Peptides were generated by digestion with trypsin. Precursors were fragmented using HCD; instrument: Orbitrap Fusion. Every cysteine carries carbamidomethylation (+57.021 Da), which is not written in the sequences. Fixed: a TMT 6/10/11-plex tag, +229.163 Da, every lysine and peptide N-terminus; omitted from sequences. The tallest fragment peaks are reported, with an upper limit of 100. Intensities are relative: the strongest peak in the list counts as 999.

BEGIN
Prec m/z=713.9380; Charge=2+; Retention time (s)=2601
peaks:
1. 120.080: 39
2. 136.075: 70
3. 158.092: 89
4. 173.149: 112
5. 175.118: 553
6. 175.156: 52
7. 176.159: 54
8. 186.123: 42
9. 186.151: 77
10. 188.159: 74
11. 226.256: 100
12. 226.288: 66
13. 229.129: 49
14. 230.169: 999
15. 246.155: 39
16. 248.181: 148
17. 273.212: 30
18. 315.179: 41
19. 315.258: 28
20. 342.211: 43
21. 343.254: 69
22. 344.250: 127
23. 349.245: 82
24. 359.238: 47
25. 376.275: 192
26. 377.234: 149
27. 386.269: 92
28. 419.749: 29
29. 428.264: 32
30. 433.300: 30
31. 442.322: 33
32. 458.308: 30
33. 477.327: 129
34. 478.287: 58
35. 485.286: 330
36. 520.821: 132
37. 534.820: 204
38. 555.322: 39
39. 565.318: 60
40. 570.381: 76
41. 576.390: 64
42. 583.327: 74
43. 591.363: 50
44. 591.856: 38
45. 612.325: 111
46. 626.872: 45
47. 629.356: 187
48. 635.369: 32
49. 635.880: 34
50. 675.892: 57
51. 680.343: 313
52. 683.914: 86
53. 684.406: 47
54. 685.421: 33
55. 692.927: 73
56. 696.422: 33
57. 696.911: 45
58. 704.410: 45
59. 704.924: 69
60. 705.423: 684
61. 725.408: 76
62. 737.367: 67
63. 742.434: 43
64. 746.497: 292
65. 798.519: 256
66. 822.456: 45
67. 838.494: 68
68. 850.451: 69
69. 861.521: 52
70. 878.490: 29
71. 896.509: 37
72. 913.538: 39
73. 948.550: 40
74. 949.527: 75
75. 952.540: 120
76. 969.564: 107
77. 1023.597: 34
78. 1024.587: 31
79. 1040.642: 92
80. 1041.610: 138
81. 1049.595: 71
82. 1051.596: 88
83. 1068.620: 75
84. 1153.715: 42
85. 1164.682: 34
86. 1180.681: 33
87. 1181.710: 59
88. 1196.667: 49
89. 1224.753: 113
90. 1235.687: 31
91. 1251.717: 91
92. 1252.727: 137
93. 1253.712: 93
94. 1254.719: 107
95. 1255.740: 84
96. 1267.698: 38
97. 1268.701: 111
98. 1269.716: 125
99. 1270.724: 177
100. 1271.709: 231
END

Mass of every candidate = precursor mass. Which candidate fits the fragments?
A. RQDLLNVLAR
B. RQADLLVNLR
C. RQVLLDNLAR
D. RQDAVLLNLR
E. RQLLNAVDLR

Answer: A
The b and y ion matches total 18 for A, 5 for B, 11 for C, 7 for D and 5 for E.

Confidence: almost certain
Identified fragments: 175.118 -> y(1) +R, 246.155 -> y(2) +A, 359.238 -> y(3) +L, 458.308 -> y(4) +V, 798.519 -> y(7) +LLN, 913.538 -> y(8) +D, 1041.610 -> y(9) +Q, 386.269 -> b(1) +R, 629.356 -> b(3) +QD, 742.434 -> b(4) +L, 428.264 -> b(5)²⁺ +L, 969.564 -> b(6) +N, 485.286 -> b(6)²⁺, 1068.620 -> b(7) +V, 534.820 -> b(7)²⁺, 1181.710 -> b(8) +L, 591.363 -> b(8)²⁺, 626.872 -> b(9)²⁺ +A, 158.092 -> y(1)-NH3, 229.129 -> y(2)-NH3, 342.211 -> y(3)-NH3, 555.322 -> y(5)-NH3, 896.509 -> y(8)-NH3, 1023.597 -> y(9)-H2O, 1024.587 -> y(9)-NH3, 612.325 -> b(3)-NH3, 725.408 -> b(4)-NH3, 838.494 -> b(5)-NH3, 419.749 -> b(5)-NH3²⁺, 952.540 -> b(6)-NH3, 1051.596 -> b(7)-NH3, 1164.682 -> b(8)-NH3, 1040.642 -> a(7), 1153.715 -> a(8), 704.924 -> prec-H2O²⁺, 705.423 -> prec-NH3²⁺, 230.169 -> intact tag